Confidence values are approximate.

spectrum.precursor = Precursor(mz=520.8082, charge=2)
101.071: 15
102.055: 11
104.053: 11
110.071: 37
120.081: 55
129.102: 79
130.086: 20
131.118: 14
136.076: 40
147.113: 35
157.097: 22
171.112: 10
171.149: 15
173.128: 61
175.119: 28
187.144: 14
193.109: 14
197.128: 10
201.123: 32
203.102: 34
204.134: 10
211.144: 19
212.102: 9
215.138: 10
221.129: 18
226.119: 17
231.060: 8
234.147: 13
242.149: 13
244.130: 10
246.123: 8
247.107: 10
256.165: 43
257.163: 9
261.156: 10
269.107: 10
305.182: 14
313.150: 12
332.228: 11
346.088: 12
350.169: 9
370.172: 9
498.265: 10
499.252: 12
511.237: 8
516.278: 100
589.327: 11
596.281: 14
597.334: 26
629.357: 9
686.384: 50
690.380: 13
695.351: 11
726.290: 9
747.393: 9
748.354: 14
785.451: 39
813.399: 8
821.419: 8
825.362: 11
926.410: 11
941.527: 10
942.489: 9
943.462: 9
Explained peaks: {"y1": 147.11, "y2": 204.13, "y3": 305.18, "y5": 516.28, "y6": 629.36, "y7": 686.38, "y8": 785.45, "b2": 157.10, "b3": 256.17, "y1-NH3": 130.09, "y5-H2O": 498.27, "y5-NH3": 499.25, "a2": 129.10, "PNT internal": 313.15, "PNTG internal": 370.17}
Suggested sequence: VGVVGLPNTGK (confidence 0.99)
Formula: C46H81N13O14
Explained intensity: 37%
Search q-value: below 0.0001
Protein: CP-type G domain-containing protein (DPMN_129905, A0A9D4JYP4)
Location: 265-275
Order taken from the database: V1-G2, P7-N8

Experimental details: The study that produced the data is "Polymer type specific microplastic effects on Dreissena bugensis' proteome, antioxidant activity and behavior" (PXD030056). Sampled organism(s): Dreissena rostriformis bugensis. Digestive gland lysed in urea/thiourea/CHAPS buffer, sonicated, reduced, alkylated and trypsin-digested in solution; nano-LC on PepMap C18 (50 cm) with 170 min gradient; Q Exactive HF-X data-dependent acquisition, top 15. Sample details: material: digestive gland. The peptides result from digestion with trypsin. The mass spectrometer used for acquisition was Q Exactive HF-X.